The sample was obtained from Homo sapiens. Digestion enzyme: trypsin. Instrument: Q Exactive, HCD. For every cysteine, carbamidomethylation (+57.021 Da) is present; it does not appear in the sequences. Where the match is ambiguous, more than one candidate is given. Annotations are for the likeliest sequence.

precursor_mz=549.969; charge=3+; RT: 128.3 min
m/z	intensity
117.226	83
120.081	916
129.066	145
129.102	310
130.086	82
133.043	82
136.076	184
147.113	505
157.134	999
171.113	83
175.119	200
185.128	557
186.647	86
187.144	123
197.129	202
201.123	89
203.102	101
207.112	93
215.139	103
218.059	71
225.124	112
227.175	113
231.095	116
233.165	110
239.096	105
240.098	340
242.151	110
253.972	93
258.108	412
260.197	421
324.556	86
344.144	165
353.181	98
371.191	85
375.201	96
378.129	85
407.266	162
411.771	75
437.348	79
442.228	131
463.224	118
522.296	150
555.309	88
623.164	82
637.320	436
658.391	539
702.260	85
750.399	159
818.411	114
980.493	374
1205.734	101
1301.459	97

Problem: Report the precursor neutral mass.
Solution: The value is 1646.885 Da, the product of (m/z − 1.00728) and 3.

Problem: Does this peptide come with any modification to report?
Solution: No, there is none to report.

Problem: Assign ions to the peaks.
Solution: 120.081 imm F, 129.102 y1-H2O, 130.086 y1-NH3, 147.113 y1, 157.134 a2, 185.128 b2, 187.144 internal-LT-CO, 197.129 internal-LT-H2O, 203.102 internal-TE-CO, 215.139 internal-LT, 227.175 internal-LL, 231.095 internal-TE, 240.098 internal-EQ-H2O, 242.151 internal-QL, 258.108 internal-EQ, 260.197 y2, 344.144 internal-LDD, 353.181 internal-LEQ-H2O, 371.191 internal-LEQ, 378.129 internal-DDF, 407.266 y3, 442.228 b4, 522.296 y4, 555.309 b5, 637.320 y5, 750.399 y6, 980.493 y8

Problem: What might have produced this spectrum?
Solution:
* ALEQLLTELDDFLK 99%

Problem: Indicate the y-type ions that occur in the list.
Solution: y1, y2, y3, y4, y5, y6 and y8.

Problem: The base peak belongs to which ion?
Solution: You are looking at a2 at m/z 157.134, which corresponds to the first 2 residues (AL), charge 1+, minus CO.

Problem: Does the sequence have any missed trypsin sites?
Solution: Count: 0.

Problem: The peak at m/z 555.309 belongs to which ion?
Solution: Identity of m/z 555.309: b5 - the first 5 residues (ALEQL), charge 1+.